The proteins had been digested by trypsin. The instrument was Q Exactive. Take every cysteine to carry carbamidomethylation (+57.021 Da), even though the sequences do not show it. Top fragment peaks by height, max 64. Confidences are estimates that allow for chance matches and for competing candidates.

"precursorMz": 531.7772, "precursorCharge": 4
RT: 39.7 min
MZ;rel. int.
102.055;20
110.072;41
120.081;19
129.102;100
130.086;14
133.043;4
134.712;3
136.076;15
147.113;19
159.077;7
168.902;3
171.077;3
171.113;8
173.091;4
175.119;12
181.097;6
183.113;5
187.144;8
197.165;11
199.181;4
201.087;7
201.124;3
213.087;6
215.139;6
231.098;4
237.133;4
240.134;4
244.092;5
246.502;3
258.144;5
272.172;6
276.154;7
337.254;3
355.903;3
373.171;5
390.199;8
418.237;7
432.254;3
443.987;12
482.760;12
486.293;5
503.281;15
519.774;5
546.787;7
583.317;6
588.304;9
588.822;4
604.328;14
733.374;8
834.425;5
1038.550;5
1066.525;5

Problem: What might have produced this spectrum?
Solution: KLIDEVHEAGTPTETLNEK (confident)

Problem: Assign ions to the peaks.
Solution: 102.06 immonium E; 110.07 immonium H; 129.10 y1-H2O; 130.09 y1-NH3; 147.11 y1; 258.14 y2-H2O; 276.15 y2; 337.25 b3-H2O; 373.17 y3-NH3; 390.20 y3; 418.24 b7^2; 482.76 b8^2; 503.28 y4; 546.79 b10^2; 588.30 b11-H2O^2; 604.33 y5; 733.37 y6; 834.43 y7